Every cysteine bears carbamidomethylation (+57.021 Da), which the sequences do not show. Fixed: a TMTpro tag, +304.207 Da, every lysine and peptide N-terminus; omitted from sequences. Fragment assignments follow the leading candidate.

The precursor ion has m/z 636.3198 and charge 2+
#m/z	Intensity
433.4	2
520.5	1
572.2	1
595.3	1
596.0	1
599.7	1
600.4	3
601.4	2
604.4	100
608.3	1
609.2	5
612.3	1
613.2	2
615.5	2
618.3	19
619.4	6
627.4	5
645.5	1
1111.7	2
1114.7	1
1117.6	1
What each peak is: 618.3 = y6-NH3; 609.2 = a3; 627.4 = p-H2O^2
Interpretation: ANM(ox)ASSSQR (0.60); else another sequence or form (0.40)

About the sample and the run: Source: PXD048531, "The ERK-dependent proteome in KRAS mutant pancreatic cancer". Taxonomy: Homo sapiens. The sample: material: cultured cells; health: pancreatic ductal adenocarcinoma (KRAS mutant); extract: total peptides (global proteome); multiplexed conditions: SCH772984 1 uM vs vehicle (DMSO), 1 h and 24 h; fraction: 16. The protease used was trypsin. Which instrument and fragmentation? Orbitrap Fusion Lumos and CID. Fragment m/z values are accurate only to about 0.5.